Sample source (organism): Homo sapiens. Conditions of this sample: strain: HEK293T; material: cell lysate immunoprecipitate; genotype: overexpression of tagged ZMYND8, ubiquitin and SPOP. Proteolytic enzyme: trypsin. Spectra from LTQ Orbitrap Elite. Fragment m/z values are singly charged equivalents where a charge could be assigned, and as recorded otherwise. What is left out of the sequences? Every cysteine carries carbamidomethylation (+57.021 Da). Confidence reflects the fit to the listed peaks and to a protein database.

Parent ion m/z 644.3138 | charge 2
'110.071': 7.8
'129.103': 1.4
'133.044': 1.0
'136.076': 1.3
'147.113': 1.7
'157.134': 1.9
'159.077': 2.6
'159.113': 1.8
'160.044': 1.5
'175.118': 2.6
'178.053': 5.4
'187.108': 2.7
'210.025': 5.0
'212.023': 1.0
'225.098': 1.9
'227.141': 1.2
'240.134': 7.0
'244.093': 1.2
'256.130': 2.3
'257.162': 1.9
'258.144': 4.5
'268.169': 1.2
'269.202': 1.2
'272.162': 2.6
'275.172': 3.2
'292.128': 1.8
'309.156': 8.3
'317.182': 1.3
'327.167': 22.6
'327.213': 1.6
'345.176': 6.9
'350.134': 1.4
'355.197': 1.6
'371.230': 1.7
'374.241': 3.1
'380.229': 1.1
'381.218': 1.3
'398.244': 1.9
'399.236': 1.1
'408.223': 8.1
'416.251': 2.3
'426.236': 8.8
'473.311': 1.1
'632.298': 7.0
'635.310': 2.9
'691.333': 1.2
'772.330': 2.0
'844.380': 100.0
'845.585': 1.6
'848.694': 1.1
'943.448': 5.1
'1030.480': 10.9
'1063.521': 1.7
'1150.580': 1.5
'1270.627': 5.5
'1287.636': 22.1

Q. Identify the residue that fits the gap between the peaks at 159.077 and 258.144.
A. Measured gap 99.067 versus residue mass 99.068: a match to valine (V).

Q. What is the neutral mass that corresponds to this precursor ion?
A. Multiplying (m/z − 1.00728) by 2 gives a neutral mass of 1286.613 Da.

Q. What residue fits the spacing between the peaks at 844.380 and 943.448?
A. The spacing of 99.068 matches valine (V), whose residue mass is 99.068.

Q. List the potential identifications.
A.
1) ASVSVPDSSGPER, 99%

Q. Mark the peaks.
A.
mz,ion
175.118,y1
632.298,y6
844.380,y8
943.448,y9
1030.480,y10
159.077,b2
258.144,b3
345.176,b4
240.134,b3-H2O
327.167,b4-H2O
426.236,b5-H2O
317.182,a4
635.310,p-H2O(2+)
159.113,internal SV-CO
187.108,internal SV

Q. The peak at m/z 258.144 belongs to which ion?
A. It is b3 at m/z 258.144: the first 3 residues (ASV), charge 1+.

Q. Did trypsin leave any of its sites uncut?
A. Zero.

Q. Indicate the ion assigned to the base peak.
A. The identity of the m/z 844.380 peak is y8: the last 8 residues (PDSSGPER), charge 1+.

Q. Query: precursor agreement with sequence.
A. The deviation from the calculated m/z of 644.3124 is +2.2 ppm.